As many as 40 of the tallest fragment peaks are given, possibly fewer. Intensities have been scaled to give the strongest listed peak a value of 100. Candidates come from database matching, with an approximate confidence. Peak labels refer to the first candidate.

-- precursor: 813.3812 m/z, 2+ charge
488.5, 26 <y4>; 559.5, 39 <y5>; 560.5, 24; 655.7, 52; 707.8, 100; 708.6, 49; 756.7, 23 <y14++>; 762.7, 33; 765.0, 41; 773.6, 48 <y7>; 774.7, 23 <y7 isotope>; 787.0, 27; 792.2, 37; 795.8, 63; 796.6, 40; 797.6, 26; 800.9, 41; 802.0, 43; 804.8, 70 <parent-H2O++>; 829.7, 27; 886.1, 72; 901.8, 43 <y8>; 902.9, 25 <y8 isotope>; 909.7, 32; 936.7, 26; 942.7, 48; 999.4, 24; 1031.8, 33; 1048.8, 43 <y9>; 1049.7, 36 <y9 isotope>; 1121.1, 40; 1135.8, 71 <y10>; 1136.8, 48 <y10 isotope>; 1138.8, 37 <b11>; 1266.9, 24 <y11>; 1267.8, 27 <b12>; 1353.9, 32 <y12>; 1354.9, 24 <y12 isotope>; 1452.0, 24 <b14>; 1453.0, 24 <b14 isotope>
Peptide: NSASMSFQDVAEAIR
How sure: confident
Modifications: none
Molecular formula: C67H108N20O25S
Bond coverage: 11 of 14
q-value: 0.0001
Order not fixed by the main ion series: S2-A3, D9-V10, A13-I14

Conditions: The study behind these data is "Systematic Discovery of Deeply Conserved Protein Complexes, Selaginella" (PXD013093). The analysed material came from Selaginella moellendorffii. Proteolytic enzyme: trypsin. Acquired on Orbitrap Fusion Lumos. Fragment m/z values are accurate only to about 0.5.